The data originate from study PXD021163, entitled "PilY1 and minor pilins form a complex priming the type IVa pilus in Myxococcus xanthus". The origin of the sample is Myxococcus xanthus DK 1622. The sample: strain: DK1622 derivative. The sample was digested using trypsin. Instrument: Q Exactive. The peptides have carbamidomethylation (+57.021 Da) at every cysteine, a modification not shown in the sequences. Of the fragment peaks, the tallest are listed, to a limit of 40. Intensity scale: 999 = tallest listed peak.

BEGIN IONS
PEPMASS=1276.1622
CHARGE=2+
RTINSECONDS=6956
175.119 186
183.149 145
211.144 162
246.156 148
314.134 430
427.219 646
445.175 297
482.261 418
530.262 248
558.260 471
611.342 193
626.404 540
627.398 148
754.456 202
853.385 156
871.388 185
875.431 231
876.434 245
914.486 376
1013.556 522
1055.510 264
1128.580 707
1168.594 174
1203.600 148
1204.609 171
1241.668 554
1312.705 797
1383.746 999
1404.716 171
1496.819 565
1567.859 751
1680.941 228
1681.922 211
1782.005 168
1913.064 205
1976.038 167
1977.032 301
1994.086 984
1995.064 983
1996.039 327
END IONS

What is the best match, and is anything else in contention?
1) LPTDMPDTLALAALDVCGAPALVAR | 0.99

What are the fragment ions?
175.119 -> y1 | 183.149 -> a2 | 211.144 -> b2 | 246.156 -> y2 | 314.134 -> int. PTD | 427.219 -> b4 | 445.175 -> int. PTDM | 530.262 -> a5 | 558.260 -> b5 | 611.342 -> int. PDTLAL | 626.404 -> y6 | 754.456 -> y8 | 853.385 -> b8-H2O | 871.388 -> b8 | 914.486 -> y9 | 1013.556 -> y10 | 1055.510 -> b10 | 1128.580 -> y11 | 1168.594 -> b11 | 1241.668 -> y12 | 1312.705 -> y13 | 1383.746 -> y14 | 1496.819 -> y15 | 1567.859 -> y16 | 1680.941 -> y17 | 1782.005 -> y18 | 1977.032 -> y20-NH3 | 1994.086 -> y20